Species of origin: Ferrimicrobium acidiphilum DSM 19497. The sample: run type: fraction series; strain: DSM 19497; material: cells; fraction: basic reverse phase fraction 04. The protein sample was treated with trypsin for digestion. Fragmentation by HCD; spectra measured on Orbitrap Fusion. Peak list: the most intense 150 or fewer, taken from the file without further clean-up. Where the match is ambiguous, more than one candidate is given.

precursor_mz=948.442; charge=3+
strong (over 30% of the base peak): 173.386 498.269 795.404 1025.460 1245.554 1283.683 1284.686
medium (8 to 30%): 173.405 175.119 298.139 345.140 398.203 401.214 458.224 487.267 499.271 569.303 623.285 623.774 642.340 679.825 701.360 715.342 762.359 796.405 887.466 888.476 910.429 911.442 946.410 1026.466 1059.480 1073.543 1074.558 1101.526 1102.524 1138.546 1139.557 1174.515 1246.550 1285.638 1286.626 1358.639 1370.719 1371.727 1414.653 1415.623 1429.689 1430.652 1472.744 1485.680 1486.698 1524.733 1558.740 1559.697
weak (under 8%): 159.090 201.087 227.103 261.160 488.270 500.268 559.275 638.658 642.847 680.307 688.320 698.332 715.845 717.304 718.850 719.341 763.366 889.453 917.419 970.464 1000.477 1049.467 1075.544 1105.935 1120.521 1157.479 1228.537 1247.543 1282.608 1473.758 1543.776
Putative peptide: TDQLTEEELDALAEFLDDPEAPPER
Match confidence: 99%
Modified residues: none | Theoretical neutral mass: 2842.3032 Da | Share of listed intensity explained: 51% | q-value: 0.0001 | Source protein: YecA family protein (FEAC_00450, A0A0D8FXV6) | Residues: 2-26 | Protein's organism: Ferrimicrobium acidiphilum | Measured neutral mass: 2842.304 Da | Stretches of unproven order: T1-Q3, P19-E20, P23-E24
Annotated peaks: 175.119 [y1], 201.087 [internal AE], 227.103 [internal PE], 261.160 [internal FL], 298.139 [internal PEA], 345.140 [b3], 398.203 [y7²⁺], 401.214 [y3], 458.224 [b4], 498.269 [y4], 499.271 [y4 M+1], 559.275 [b5], 569.303 [y5], 688.320 [b6], 795.404 [y7], 796.405 [y7 M+1], 910.429 [y8], 946.410 [b8], 1025.460 [y9], 1026.466 [y9 M+1], 1059.480 [b9], 1120.521 [y10-H2O], 1138.546 [y10], 1139.557 [y10 M+1], 1157.479 [b10-NH3], 1174.515 [b10], 1228.537 [b11-NH3], 1245.554 [b11], 1246.550 [b11 M+1], 1247.543 [b11 M+2], 1358.639 [b12], 1414.653 [y12], 1429.689 [b13], 1485.680 [y13], 1558.740 [b14]